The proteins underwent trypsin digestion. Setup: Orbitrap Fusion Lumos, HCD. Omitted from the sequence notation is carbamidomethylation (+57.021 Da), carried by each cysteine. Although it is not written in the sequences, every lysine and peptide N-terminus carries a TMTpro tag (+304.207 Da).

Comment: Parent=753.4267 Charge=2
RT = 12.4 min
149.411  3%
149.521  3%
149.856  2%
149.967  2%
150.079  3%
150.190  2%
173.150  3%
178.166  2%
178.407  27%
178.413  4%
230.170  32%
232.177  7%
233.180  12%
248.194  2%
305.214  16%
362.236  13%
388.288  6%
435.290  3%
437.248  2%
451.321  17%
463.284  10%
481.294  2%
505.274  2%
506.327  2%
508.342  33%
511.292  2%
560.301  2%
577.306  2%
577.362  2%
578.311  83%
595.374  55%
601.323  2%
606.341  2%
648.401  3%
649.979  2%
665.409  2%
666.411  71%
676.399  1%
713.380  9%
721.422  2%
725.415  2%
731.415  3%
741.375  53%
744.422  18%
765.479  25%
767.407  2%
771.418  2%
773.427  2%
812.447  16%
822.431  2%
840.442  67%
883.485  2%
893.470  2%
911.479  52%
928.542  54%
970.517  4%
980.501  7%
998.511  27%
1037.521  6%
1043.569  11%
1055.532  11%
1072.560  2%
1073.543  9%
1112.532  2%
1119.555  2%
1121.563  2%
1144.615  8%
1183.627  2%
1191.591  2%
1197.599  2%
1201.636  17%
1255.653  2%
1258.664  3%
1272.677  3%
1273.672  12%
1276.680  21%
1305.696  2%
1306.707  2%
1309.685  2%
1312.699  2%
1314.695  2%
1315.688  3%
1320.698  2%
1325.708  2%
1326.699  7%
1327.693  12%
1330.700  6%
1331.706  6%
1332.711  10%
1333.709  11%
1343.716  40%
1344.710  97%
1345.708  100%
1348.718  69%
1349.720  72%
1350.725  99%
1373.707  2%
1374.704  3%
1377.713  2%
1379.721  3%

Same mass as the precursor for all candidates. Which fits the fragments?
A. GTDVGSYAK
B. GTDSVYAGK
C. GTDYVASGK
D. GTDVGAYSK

The answer is C. Matched b and y fragment ions: 8 for A, 10 for B, 16 for C and 8 for D.

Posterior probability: 99%
Fragment assignments:
305.214 tag ion
362.236 b1
435.290 a2
451.321 y1
463.284 b2
508.342 y2
560.301 b3-H2O
577.362 y3-H2O
578.311 b3
595.374 y3
648.401 y4-H2O
666.411 y4
713.380 a4
741.375 b4
744.422 precursor-H2O²⁺
765.479 y5
812.447 a5
822.431 b5-H2O
840.442 b5
883.485 a6
893.470 b6-H2O
911.479 b6
928.542 y6
970.517 a7
980.501 b7-H2O
998.511 b7
1037.521 b8-H2O
1043.569 y7
1055.532 b8
1144.615 y8